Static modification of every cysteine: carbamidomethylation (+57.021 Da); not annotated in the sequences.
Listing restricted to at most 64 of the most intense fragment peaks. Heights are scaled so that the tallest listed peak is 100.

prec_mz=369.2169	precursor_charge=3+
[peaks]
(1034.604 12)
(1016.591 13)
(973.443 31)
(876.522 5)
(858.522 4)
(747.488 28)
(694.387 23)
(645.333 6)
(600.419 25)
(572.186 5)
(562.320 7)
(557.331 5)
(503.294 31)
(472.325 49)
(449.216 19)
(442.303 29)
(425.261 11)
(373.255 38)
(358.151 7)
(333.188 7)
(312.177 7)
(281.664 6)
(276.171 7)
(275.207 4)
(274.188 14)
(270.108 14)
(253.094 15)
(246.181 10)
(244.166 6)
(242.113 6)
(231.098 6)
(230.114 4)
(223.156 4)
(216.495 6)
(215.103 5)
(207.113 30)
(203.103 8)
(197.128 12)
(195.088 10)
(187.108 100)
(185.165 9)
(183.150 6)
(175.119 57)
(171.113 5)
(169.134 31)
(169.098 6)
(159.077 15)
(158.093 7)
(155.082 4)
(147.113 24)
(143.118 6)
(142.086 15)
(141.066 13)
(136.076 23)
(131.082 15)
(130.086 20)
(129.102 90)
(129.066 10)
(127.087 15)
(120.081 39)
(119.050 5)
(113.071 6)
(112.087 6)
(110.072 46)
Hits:
1. AGTEFKVVVR | almost certain
Modifications: none; Elemental formula: C50H84N14O14; Error: -0.2 ppm; Explained intensity: 28%; Bonds covered: 9 of 9; Protein: Aminomethyltransferase (LOC100824957, I1J202); Protein's organism: Brachypodium distachyon; Neutral mass: 1104.629 Da
Ions assigned: 112.09 is immonium R-17 | 120.08 is immonium F | 129.07 is b2 | 158.09 is y1-17 | 175.12 is y1 | 230.11 is b3 | 274.19 is y2 | 373.26 is y3 | 472.33 is y4 | 600.42 is y5 | 747.49 is y6 | 858.52 is y7-18 | 876.52 is y7 | 1016.59 is y9-18 | 1034.60 is y9

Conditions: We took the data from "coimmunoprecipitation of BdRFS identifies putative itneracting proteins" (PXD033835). organism=Brachypodium distachyon. The study looks for proteins that interact with the Brachypodium distachyon Regulator of Stress and Flowering protein (BdRFS) in healthy leaf tissue. An N-terminally His-SUMO-tagged BdRFS, truncated by its first 45 residues to make it soluble, was used as bait for co-immunoprecipitation, and the eluted proteins were identified by LC-MS/MS. Digestion protease: trypsin. Measured on Q Exactive HF. Charge deconvolution was applied to those fragments whose charge was readable.